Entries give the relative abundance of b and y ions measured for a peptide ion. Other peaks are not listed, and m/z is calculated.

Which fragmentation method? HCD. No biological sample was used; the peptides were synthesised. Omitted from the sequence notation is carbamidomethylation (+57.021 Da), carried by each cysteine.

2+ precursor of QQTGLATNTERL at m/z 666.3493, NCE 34
    132.102;300 y1
    257.124;260 b2
    288.203;200 y2
    358.172;130 b3
    417.246;80 y3
    518.293;130 y4
    528.278;60 b5
    599.315;70 b6
    632.336;200 y5
    733.384;669 y6
    804.421;999 y7
    917.505;340 y8
    974.527;669 y9
    1075.574;699 y10

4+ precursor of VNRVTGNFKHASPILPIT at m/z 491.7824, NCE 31
    120.066;789 y1
    214.119;10 b2
    233.150;30 y2
    330.202;50 y3
    370.220;30 b3
    385.212;10 b10(3+)
    437.902;80 b12(3+)
    469.288;20 b4
    470.253;529 b13(3+)
    499.280;180 y14(3+)
    507.948;350 b14(3+)
    532.303;10 y15(3+)
    545.642;270 b15(3+)
    570.336;30 b5
    577.315;30 b10(2+)
    577.993;100 b16(3+)
    612.833;80 b11(2+)
    627.357;30 b6
    656.349;400 b12(2+)
    669.382;10 y12(2+)
    704.876;150 b13(2+)
    741.400;30 b7
    748.417;40 y14(2+)
    761.418;999 b14(2+)
    817.960;709 b15(2+)
    888.469;30 b8
    1016.564;20 b9
    1224.660;10 b11

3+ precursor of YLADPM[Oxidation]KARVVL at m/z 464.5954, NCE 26
    132.102;20 y1
    277.155;140 b2
    348.192;10 b3
    416.757;20 y7(2+)
    463.219;40 b4
    465.284;999 y8(2+)
    486.340;10 y4
    522.797;70 y9(2+)
    557.377;50 y5
    558.316;699 y10(2+)
    614.858;420 y11(2+)
    630.842;10 b11(2+)
    685.472;50 y6
    929.560;20 y8

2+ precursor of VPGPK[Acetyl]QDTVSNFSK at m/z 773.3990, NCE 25
    147.113;30 y1
    197.128;30 b2
    234.145;70 y2
    381.213;30 y3
    521.308;10 b5
    582.288;50 y5
    646.828;130 y11(2+)
    649.367;20 b6
    656.830;30 b12(2+)
    675.338;240 y12(2+)
    681.357;10 y6
    723.865;999 y13(2+)
    764.394;190 b7
    782.404;40 y7
    865.441;20 b8
    897.431;40 y8
    964.510;40 b9
    1025.490;30 y9
    1165.585;30 b11
    1292.648;20 y11
    1312.653;30 b12
    1349.670;100 y12
    1399.685;20 b13

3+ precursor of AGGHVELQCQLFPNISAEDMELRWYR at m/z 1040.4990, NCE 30
    175.119;166 y1
    323.146;999 b4
    338.182;15 y2
    397.227;121 y5(2+)
    422.215;863 b5
    476.719;15 b9(2+)
    524.262;121 y3
    527.269;454 y7(2+)
    551.257;726 b6
    584.782;91 y8(2+)
    597.290;30 b11(2+)
    649.303;15 y9(2+)
    664.341;439 b7
    684.822;45 y10(2+)
    728.338;182 y11(2+)
    784.880;61 y12(2+)
    792.400;318 b8
    841.901;45 y13(2+)
    890.428;984 y14(2+)
    952.431;106 b9
    963.962;439 y15(2+)
    1020.504;363 y16(2+)
    1053.530;257 y7
    1080.489;136 b10
    1084.533;227 y17(2+)
    1164.549;590 y18(2+)
    1168.557;61 y8
    1193.573;151 b11
    1220.567;363 b22(2+)
    1228.578;605 y19(2+)
    1285.120;605 y20(2+)
    1340.642;272 b12
    1349.641;954 y21(2+)
    1391.657;30 b24(2+)
    1399.175;379 y22(2+)

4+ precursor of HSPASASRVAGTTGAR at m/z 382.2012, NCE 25
    175.119;125 y1
    202.616;111 y4(2+)
    225.098;624 b2
    240.614;14 b5(2+)
    246.156;153 y2
    303.178;999 y3
    322.151;69 b3
    393.188;361 b4
    397.699;55 b8(2+)
    404.225;486 y4
    447.233;111 b9(2+)
    482.752;111 b10(2+)
    488.270;402 y10(2+)
    505.273;14 y5
    511.262;250 b11(2+)
    523.789;319 y11(2+)
    561.786;180 b12(2+)
    562.294;125 y6
    567.305;278 y12(2+)
    633.331;14 y7

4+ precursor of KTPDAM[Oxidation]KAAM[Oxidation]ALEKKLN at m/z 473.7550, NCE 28
    133.061;97 y1
    230.150;83 b2
    246.145;28 y2
    359.840;28 b10(3+)
    372.734;14 y6(2+)
    374.240;28 y3
    411.573;14 y11(3+)
    442.230;97 b4
    460.584;28 y12(3+)
    465.739;125 b9(2+)
    481.771;28 y8(2+)
    484.263;236 y13(3+)
    502.335;55 y4
    513.267;28 b5
    517.289;55 y9(2+)
    522.606;28 y14(3+)
    539.257;28 b10(2+)
    549.625;125 b15(3+)
    552.808;153 y10(2+)
    554.957;999 y15(3+)
    574.776;83 b11(2+)
    587.320;28 b16(3+)
    588.639;347 y16(3+)
    616.855;83 y11(2+)
    631.377;97 y5
    725.891;14 y13(2+)
    744.461;14 y6
    783.405;42 y14(2+)
    815.499;14 y7

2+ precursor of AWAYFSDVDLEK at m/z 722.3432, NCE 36
    147.113;80 y1
    258.124;999 b2
    276.155;100 y2
    329.161;290 b3
    389.239;210 y3
    492.224;20 b4
    504.266;250 y4
    603.335;170 y5
    718.362;100 y6
    805.394;230 y7
    952.462;290 y8
    1115.526;180 y9
    1186.563;190 y10

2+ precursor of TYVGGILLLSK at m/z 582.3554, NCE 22
    147.113;10 y1
    234.145;50 y2
    265.118;829 b2
    347.229;40 y3
    364.187;210 b3
    421.208;30 b4
    450.300;100 y9(2+)
    460.313;40 y4
    531.832;40 y10(2+)
    573.397;50 y5
    591.314;20 b6
    686.481;20 y6
    704.398;10 b7
    743.503;110 y7
    800.524;679 y8
    817.482;20 b8
    899.592;999 y9
    930.566;10 b9
    1062.656;10 y10

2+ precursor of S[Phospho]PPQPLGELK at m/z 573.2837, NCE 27
    147.113;110 y1
    260.197;190 y2
    441.258;220 y8(2+)
    446.261;60 y4
    489.785;330 y9(2+)
    559.345;30 y5
    656.398;480 y6
    784.456;999 y7
    881.509;759 y8

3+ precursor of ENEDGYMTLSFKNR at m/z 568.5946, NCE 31
    175.119;110 y1
    244.093;160 b2
    282.666;40 y4(2+)
    289.162;150 y2
    326.182;190 y5(2+)
    373.135;20 b3
    382.724;210 y6(2+)
    417.257;180 y3
    433.248;490 y7(2+)
    498.768;999 y8(2+)
    564.325;270 y4
    580.300;290 y9(2+)
    608.811;859 y10(2+)
    651.357;889 y5
    666.324;579 y11(2+)
    730.846;250 y12(2+)
    764.441;430 y6
    787.867;50 y13(2+)
    865.489;500 y7
    996.530;230 y8
    1159.593;10 y9
    1216.614;10 y10

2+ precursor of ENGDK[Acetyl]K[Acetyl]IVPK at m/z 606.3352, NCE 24
    147.113;70 y1
    244.093;40 b2
    244.166;999 y2
    343.234;310 y3
    398.768;30 y6(2+)
    456.318;80 y4
    484.792;70 y8(2+)
    541.814;60 y9(2+)
    586.247;10 b5
    626.424;160 y5
    756.352;10 b6
    796.529;80 y6
    869.436;40 b7
    911.556;50 y7
    968.578;210 y8
    1065.557;10 b9

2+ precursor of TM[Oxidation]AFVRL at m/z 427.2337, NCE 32
    132.102;30 y1
    249.090;140 b2
    288.203;60 y2
    320.127;30 b3
    376.710;20 y6(2+)
    387.271;110 y3
    534.340;290 y4
    605.377;999 y5
    752.412;60 y6